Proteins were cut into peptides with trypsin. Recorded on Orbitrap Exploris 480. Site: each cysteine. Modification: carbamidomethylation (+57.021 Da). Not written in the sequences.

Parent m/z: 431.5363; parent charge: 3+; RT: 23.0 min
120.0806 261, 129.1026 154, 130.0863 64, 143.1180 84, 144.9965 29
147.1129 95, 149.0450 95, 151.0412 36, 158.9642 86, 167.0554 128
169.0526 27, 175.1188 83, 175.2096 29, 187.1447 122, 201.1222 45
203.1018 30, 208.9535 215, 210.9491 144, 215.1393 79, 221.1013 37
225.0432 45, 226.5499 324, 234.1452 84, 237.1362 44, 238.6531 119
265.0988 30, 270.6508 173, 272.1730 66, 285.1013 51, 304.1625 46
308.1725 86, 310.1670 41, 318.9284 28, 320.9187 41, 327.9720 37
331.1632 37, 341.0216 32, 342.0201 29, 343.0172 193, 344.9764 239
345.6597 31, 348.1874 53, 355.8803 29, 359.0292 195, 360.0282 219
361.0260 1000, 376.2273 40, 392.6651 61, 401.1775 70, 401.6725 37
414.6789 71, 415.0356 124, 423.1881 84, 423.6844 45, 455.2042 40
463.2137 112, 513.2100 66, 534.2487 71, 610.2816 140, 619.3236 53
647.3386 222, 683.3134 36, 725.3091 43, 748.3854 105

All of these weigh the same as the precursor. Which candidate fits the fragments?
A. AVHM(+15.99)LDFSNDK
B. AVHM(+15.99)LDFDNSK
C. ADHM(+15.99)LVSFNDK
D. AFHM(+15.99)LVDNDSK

Answer: B
The number of matched b and y ions is 7 for A, 9 for B, 3 for C and 3 for D.

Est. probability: 0.99
Matched peaks: 120.0806 = imm F, 129.1026 = y1-H2O, 130.0863 = y1-NH3, 143.1180 = a2, 147.1129 = y1, 234.1452 = y2, 308.1725 = b3, 331.1632 = y3-NH3, 348.1874 = y3, 455.2042 = b4, 463.2137 = y4, 610.2816 = y5, 619.3236 = b6-CH4SO, 683.3134 = b6, 725.3091 = y6